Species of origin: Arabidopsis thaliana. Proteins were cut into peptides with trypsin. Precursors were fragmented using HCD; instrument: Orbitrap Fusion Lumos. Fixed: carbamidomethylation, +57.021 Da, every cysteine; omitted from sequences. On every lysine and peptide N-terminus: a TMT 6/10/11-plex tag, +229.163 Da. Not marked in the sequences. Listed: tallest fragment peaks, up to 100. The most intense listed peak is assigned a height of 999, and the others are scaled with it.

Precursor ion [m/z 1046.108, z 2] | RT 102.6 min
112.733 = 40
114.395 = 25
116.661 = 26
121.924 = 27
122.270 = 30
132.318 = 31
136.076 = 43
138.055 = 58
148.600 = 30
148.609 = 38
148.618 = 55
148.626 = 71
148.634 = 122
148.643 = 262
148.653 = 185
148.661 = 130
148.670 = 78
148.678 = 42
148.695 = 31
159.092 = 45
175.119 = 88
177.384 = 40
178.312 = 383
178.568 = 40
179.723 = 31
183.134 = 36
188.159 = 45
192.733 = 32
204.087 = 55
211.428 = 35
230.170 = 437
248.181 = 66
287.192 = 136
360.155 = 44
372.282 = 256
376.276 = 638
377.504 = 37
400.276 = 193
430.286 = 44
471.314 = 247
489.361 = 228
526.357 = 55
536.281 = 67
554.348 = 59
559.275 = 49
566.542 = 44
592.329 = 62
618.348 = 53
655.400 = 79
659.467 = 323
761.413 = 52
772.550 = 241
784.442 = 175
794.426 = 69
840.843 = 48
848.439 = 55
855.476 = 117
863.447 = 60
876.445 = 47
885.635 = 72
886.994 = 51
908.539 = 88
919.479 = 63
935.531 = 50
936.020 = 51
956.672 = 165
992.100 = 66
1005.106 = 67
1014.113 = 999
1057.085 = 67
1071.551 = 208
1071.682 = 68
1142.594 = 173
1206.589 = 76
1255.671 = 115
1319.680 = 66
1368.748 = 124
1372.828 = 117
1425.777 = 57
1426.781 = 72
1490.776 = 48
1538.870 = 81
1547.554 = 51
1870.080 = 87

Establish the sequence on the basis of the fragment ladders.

The precursor at m/z 1046.108 with charge 2+ has a neutral mass of 2090.201 Da.

Beginning at water plus a proton (19.018), read the y ions from the C-terminus:
y1 376.276: +357.258 = K(+229.16)
y2 489.361: +113.085 = L/I
y4 659.467: +170.106 = a gap that fits A + V, or G + L/I (order open)
y5 772.550: +113.083 = L/I
y6 885.635: +113.085 = L/I
y7 956.672: +71.037 = A
y 1372.828: +416.156 = an unresolved gap
Final y -> MH+: 718.38 = an unresolved gap

b series, N-terminal end first, starting from the mass of a proton (1.007):
b1 287.192: +286.185 = G with the terminal +229.16
b2 400.276: +113.084 = L/I
b3 471.314: +71.038 = A
b4 618.348: +147.034 = M(+15.99)
b6 848.439: +230.091 = a gap that fits E + T, or M + V (order open)
b7 919.479: +71.040 = A
b 1206.589: +287.110 = a gap that fits T + W (order open)
b 1319.680: +113.091 = L/I

Across the two ladders, b 618.348 to the complement of y 1372.828: 101.04 = T
Across the two ladders, b 848.439 to the complement of y 1372.828: 129.05 = E
Across the two ladders, b 919.479 to the complement of y 956.672: 216.06 = a gap that fits D + T, or E + S (order open)

So far the sequence reads GLAM[Oxidation]TEA[216.06]ALL[170.106]LK, with masses in place of the unread parts. Each L may be isoleucine.

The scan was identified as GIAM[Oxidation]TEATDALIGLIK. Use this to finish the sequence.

TD accounts for the 216.06 gap (calc. 216.075).
GL accounts for the 170.106 gap (calc. 170.106).
Whole peptide: calculated 2090.206 Da, measured 2090.201.

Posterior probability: 99%
Annotated peaks: 376.276 y1, 489.361 y2, 659.467 y4, 772.550 y5, 885.635 y6, 956.672 y7, 1372.828 y11, 287.192 b1, 400.276 b2, 471.314 b3, 618.348 b4, 848.439 b6, 919.479 b7, 1206.589 b10, 1319.680 b11, 554.348 b4-64, 655.400 b5-64, 784.442 b6-64, 855.476 b7-64, 1071.551 b9-64, 1142.594 b10-64, 1255.671 b11-64, 1425.777 b13-64, 1538.870 b14-64, 372.282 a2, 1014.113 p-64^2+, 230.170 intact tag, 1426.781 b13-64 M+1